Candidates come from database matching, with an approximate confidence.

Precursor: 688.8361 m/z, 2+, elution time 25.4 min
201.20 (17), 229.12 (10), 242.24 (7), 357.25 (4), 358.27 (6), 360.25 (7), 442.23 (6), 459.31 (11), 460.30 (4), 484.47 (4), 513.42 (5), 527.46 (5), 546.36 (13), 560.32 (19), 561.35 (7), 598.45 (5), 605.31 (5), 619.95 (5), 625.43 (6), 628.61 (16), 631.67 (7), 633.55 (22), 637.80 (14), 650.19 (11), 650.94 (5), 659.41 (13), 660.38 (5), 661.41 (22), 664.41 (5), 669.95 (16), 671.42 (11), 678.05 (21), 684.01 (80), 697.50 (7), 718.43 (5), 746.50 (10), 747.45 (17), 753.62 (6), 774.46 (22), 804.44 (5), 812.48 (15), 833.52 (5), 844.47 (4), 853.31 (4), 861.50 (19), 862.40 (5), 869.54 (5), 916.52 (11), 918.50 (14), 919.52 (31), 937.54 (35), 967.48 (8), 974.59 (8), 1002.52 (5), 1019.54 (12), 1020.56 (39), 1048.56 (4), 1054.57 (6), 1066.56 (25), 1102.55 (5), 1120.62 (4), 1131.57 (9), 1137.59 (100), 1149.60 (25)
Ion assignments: 360.25: y3, 560.32: y5, 659.41: y6, 746.50: y7, 861.50: y8, 918.50: y9, 1019.54: y10, 229.12: b2, 358.27: b3, 718.43: b7, 844.47: y8-NH3, 1002.52: y10-NH3, 1131.57: y11-NH3, 201.20: a2, 459.31: y4 or b4, 561.35: y5 M+1, 660.38: y6 M+1, 862.40: y8 M+1
Leading candidate: DIETGDSVTVQGR (90%)
Modified residues: none | Bonds covered: 8 of 12 | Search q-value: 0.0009 | Observed mass: 1375.658 Da | Residues the ladder does not order: D1-I2, T9-V10, Q11-R13

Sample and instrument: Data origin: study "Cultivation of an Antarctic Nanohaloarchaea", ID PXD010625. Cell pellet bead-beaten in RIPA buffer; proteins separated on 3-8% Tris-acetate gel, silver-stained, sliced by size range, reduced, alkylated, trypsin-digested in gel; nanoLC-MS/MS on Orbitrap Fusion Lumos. Conditions of this sample: run type: fraction series; organism: Candidatus Nanohaloarchaeum antarcticus with Halorubrum lacusprofundi (enrichment co-culture); material: cells (whole cell protein extract); extract: SDS-PAGE gel slice, in-gel trypsin digest; fraction: gel slice below 52 kDa. The digesting enzyme was trypsin. Mass spectrometer used: Orbitrap Fusion Lumos. The fragment scans are low resolution (about ±0.5 m/z).